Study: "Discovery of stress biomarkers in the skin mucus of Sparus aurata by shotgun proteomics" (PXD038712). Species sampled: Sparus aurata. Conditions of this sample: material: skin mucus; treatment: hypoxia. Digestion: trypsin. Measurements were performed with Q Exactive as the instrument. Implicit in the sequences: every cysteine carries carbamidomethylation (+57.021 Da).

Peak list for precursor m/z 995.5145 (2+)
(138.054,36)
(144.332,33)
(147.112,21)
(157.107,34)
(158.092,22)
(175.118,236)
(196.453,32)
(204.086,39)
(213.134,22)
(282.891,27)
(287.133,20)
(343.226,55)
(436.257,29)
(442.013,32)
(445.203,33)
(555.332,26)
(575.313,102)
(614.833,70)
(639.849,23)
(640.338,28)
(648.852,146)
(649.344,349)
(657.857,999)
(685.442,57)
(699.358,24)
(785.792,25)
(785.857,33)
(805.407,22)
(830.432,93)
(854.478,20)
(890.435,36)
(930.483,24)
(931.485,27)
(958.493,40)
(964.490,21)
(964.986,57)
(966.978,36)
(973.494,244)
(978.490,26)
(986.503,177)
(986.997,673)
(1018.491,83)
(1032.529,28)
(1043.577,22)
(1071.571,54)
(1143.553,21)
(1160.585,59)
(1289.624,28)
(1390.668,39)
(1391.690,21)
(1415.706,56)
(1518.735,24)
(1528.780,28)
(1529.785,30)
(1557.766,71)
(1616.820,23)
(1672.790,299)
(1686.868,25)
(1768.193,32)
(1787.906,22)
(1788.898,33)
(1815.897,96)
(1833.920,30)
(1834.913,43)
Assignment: RTTLQTEQLNTELSAER, confident
Modified residues: none
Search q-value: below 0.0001
Source protein: Myosin-9 (MYH9, A0A671YFK1)
Taxon: Sparus aurata
Observed mass: 1989.014 Da
Matched peaks: 987.00 (precursor-NH3²⁺), 175.12 (y1), 986.50 (precursor-H2O²⁺), 575.31 (y5), 1815.90 (b16), 830.43 (b7), 1160.59 (y10), 1415.71 (b12), 1071.57 (b9), 1834.91 (y16 13C), 958.49 (b8), 1390.67 (y12), 157.11 (y1-H2O), 445.20 (y4-NH3), 1788.90 (a16 13C), 1833.92 (y16), 1529.79 (b13 13C), 1032.53 (y9), 1289.62 (y11), 1528.78 (b13), 1686.87 (b15), 1518.74 (y13), 699.36 (b12-H2O²⁺), 1043.58 (a9), 805.41 (y7), 1787.91 (a16), 158.09 (y1-NH3), 1143.55 (y10-NH3), 287.13 (y2-NH3)